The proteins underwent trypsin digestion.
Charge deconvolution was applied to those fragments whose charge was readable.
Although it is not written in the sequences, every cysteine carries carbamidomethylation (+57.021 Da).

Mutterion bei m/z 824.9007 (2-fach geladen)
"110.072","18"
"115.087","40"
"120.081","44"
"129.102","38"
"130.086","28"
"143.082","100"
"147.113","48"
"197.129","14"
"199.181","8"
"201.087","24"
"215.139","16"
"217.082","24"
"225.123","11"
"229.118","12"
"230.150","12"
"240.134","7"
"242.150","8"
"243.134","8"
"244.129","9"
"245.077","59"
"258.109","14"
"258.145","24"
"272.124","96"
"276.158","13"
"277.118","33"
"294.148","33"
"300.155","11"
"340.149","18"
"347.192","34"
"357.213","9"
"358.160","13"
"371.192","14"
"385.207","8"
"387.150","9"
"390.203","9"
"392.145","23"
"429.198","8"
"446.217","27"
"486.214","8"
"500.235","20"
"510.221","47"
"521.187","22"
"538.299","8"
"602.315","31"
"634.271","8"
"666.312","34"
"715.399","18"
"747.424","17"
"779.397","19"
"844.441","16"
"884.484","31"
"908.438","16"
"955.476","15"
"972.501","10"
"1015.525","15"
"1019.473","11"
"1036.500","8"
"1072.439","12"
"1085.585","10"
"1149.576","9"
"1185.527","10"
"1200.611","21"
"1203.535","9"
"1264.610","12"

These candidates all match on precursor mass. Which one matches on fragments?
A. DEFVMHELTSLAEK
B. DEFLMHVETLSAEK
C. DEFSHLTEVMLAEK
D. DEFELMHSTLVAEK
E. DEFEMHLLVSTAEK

Option D.

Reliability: confident, 99%
Ions assigned: 147.113 (y1), 276.158 (y2), 347.192 (y3), 747.424 (y7), 884.484 (y8), 1015.525 (y9), 245.077 (b2), 392.145 (b3), 521.187 (b4), 634.271 (b5), 1203.535 (b10), 129.102 (y1-H2O), 130.086 (y1-NH3), 258.145 (y2-H2O), 1072.439 (b9-H2O), 1185.527 (b10-H2O), 217.082 (a2), 300.155 (internal-VAE), 390.203 (internal-FEL), 110.072 (imm H), 120.081 (imm F)